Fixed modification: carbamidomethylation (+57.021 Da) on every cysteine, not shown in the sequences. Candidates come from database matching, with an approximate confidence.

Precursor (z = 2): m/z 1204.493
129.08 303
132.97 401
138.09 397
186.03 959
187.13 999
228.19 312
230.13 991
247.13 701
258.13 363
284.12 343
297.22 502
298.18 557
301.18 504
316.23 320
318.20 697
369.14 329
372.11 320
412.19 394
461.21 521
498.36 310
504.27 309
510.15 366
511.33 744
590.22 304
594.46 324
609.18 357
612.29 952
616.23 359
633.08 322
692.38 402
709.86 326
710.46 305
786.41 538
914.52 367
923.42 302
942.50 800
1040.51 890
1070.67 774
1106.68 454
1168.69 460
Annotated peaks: y1 = 132.97; b2 = 228.19; y2 = 247.13; b3-H3PO4 = 297.22; y3 = 318.20; b4-H3PO4 = 412.19; y5 = 504.27; b4 = 510.15; b5-H3PO4 = 511.33; b5 = 609.18; b6-H3PO4 = 612.29; b6-H2O = 692.38; b6 or b14-H3PO4^2 = 710.46; b8-H3PO4 = 786.41; b9-H2O = 923.42; b10-H3PO4 = 942.50; b10 = 1040.51; b11-H3PO4 = 1070.67; b11 = 1168.69
Candidates:
  KVS[Phospho]DVTSSGVQSFDEEEGEANN (0.99)
Mods: phosphorylation on S3
Chemical formula: C94H147N26O46P
Intensity explained: 51%
Cleavages seen: 9 of 21
Taxon: Homo sapiens
Precursor neutral mass: 2406.971 Da

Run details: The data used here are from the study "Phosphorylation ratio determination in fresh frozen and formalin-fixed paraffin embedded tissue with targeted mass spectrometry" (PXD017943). Organism of origin: Homo sapiens. Sample conditions: material: fresh frozen brain tissue; clinical group: glioblastoma multiforme. MS/MS acquired on Orbitrap Fusion Lumos. Fragment m/z values are accurate only to about 0.5.